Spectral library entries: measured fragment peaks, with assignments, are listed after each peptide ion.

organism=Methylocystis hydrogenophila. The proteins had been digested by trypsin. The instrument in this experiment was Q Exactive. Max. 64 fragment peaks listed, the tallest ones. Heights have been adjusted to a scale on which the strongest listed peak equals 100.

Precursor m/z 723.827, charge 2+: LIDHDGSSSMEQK
101.071  16 imm Q
102.055  16 imm E
104.053  9 imm M
110.072  59 imm H
129.102  60 y1-H2O
130.087  26 y1-NH3
147.113  44 y1
156.077  9
175.118  5
178.133  5
199.180  51 a2
225.097  22 int DH-CO
227.174  15 b2
235.118  5
240.096  8
240.134  8
253.093  44 int DH
257.161  33 y2-H2O
258.145  53 y2-NH3
271.103  7
275.172  39 y2
368.117  6 int DHD
372.223  6
386.202  18 y3-H2O
394.173  7
404.213  6 y3
451.266  23 a4
479.263  27 b4
497.271  18
509.227  5
544.229  9 y10-H2O++
553.234  77 y10++
586.747  5 b11++
593.226  7
594.292  30 b5
601.740  15 y11-H2O++
602.234  20 y11-NH3++
606.782  8
610.746  84 y11++
660.348  8
667.291  8 y12++
667.784  16
714.823  43 prec-H2O++
796.350  7 y7
853.371  58 y8
894.401  8 b9-H2O
912.398  15 b9
922.393  6
946.317  6
950.390  6 y9-H2O
951.370  8 y9-NH3
968.398  100 y9
1043.436  14 b10
1044.453  6
1105.445  15 y10
1154.491  6 b11-H2O
1172.497  38 b11
1173.480  20
1220.486  28 y11
1221.469  7
1300.539  28 b12
Reliability: 0.99

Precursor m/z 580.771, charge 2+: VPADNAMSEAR
84.081  3
86.097  3
87.056  1 imm N
98.060  1
129.103  4
130.086  4
141.102  17 int PA-CO
147.113  6
159.076  1
169.097  17 int PA
169.134  15 a2
175.119  7 y1
197.129  17 b2
199.108  2
216.099  1
227.103  3
246.156  16 y2
260.196  1
268.166  3 b3
284.124  16 int PAD
327.131  2
344.156  1
353.145  1
375.199  3 y3
381.140  1
383.191  3 b4
398.167  4 int PADN
446.710  1
452.177  4
457.725  11
462.231  11 y4
467.705  1
469.200  6
518.220  6
522.232  6 y10-H2O++
522.726  11 y10-NH3++
531.238  100 y10++
554.261  1
558.757  3
568.266  1
571.762  1 prec-H2O++
574.279  3
593.270  22 y5
604.330  3
664.308  17 y6
665.300  2
688.348  4
761.330  1 y7-NH3
778.350  17 y7
817.383  1
818.421  1
819.429  1
876.351  1 y8-NH3
893.379  33 y8
947.382  3 y9-NH3
964.416  47 y9
1035.438  1
1061.468  13 y10
Reliability: 0.99

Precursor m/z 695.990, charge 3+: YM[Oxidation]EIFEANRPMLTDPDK
147.113  18 y1
185.092  3 int DP-CO
201.086  3 int EA
202.083  4
213.087  15 int DP
215.139  6 int LT
219.113  14
230.081  74
243.132  2 int EI
247.108  22 b2-CH4SO
260.197  15
262.140  12 y2
273.119  5
277.085  8 int M[Oxidation]E
294.079  4
311.106  32 b2
326.172  3
341.182  7 y3-H2O
359.192  100 y3
372.190  4
376.150  9 b3-CH4SO
390.165  6
437.203  6
440.148  27 b3
472.277  6
474.220  6 y4
525.239  6 a4
553.231  5 b4
558.261  2 int PMLTD
575.259  4
593.796  2 y10++
618.300  3
620.306  3 y11-H2O++
629.317  12 y11++
640.013  3
674.658  8 prec-CH4SO+++
688.351  3 y6
693.837  12 y12++
767.371  47 y13++
803.353  3
823.404  3
823.912  24 y14++
828.408  3
832.395  8
860.429  4
879.429  9 y15-H2O++
888.435  55 y15++
899.441  8
916.443  9 y8
929.953  7 y16-CH4SO++
959.490  3
961.952  7 y16++
963.436  3
974.459  3
980.005  3
989.503  5
1028.481  9
1174.544  4
1175.550  28
1288.634  11
1387.640  4
1399.676  4
1417.679  26
1500.720  4
Reliability: 0.99

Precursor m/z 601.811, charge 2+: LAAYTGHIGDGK
84.045  6
84.081  29 imm K-NH3
86.097  95 imm L/I
110.072  27 imm H
115.087  6
129.102  35 y1-H2O
130.086  14 y1-NH3
136.076  43 imm Y
143.118  6 int IG-CO
147.113  28 y1
157.134  59 a2
159.076  10 int TG
171.113  6 int IG
175.119  18
185.129  100 b2
204.135  37 y2
207.112  17
209.104  7
211.145  6
215.140  15
216.098  14
243.135  8
256.165  40 b3
287.134  15
362.180  6
376.183  18 y4
391.235  6
392.701  12 y8++
410.705  6
445.210  11
458.236  6
474.231  18 y9++
480.729  9
489.266  24 y5
500.746  8 y10-H2O++
508.290  6
509.752  30 y10++
530.235  7
545.272  14 y11++
572.282  6
581.270  7
592.790  14
623.314  6
626.325  14 y6
643.322  8
683.348  34 y7
714.357  6 b7
744.337  6
751.866  7
752.363  14
784.393  58 y8
808.408  8
815.372  11
826.448  16
889.415  7
929.451  7 y9-H2O
947.458  33 y9
960.448  7
968.513  8
985.487  9
999.494  8 b10
1000.488  9 y10-H2O
1018.497  50 y10
1089.527  13 y11
Reliability: 0.99

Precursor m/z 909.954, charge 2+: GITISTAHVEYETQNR
136.076  10 imm Y
143.118  18 a2
171.113  27 b2
175.120  21 y1
185.165  18
187.144  15 int IT-CO
213.160  31
215.139  10 int IT
243.134  8
246.156  14
254.150  39 b3-H2O
272.161  66 b3
302.171  7 int TIS
341.181  13
342.202  22
367.235  20 b4-H2O
518.269  20 y4
519.262  9
588.277  21 y9++
588.773  22 y9++ 13C
608.342  7
613.815  13
614.311  48
623.793  8 y10++
647.312  11 y5
657.829  8
660.306  10
674.312  10 y11++
674.817  12 y11++ 13C
717.835  31 y12++
753.424  10 a8
774.376  21 y13++
774.876  26 y13++ 13C
781.419  26 b8
788.360  13
810.372  23 y6
824.902  31 y14++
825.398  38 y14++ 13C
852.493  7 a9
880.492  21 b9
887.438  8
891.940  10
892.448  17
900.947  22 prec-H2O++
901.445  33 prec-NH3++
939.414  52 y7
973.478  9
974.468  35
1009.532  8 b10
1038.486  59 y8
1130.558  12
1175.545  70 y9
1226.622  14
1227.616  100
1246.584  43 y10
1314.647  28
1321.533  8
1347.628  37 y11
1363.699  25
1434.664  53 y12
1435.653  57
1477.706  11
1547.743  11 y13
1606.748  7
Reliability: 0.99